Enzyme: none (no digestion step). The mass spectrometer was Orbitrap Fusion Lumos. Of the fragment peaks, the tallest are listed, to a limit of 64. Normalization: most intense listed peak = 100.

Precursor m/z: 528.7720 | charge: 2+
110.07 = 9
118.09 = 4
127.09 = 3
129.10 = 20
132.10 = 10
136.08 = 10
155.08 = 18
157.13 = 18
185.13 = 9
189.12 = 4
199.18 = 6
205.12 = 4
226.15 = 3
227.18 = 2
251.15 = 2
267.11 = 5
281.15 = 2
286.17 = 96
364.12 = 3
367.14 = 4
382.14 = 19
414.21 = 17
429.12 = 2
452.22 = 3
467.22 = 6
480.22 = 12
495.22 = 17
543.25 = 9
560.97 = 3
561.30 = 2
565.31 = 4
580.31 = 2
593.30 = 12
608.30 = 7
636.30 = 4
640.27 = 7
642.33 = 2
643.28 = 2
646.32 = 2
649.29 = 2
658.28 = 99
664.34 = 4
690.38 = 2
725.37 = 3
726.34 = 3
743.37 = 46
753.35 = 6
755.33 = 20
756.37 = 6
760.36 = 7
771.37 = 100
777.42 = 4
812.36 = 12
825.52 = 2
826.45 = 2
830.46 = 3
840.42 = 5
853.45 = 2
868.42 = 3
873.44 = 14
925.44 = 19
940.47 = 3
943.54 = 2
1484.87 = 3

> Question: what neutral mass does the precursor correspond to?
Subtract 1.00728 from the m/z and multiply the result by 2: 1055.529 Da.

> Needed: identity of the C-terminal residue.
That is leucine or isoleucine (L/I).

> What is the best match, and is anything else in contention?
YLHEDIPGL
Estimated probability: 99%

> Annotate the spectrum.
mz,ion
110.07,imm H
127.09,int PG-CO
132.10,y1
136.08,imm Y
155.08,int PG
189.12,y2
251.15,int LH
267.11,int HE
286.17,y3
364.12,int HED-H2O
382.14,int HED
414.21,b3
495.22,int LHED
543.25,b4
640.27,b5-H2O
658.28,b5
743.37,a6
753.35,b6-H2O
771.37,b6
840.42,a7
868.42,b7
925.44,b8

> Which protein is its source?
Activin receptor type-2A (ACVR2A, P27037, Homo sapiens), residues 302 to 310.

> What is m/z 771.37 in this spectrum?
m/z 771.37 is labelled b6, which refers to the first 6 residues (YLHEDI), charge 1+.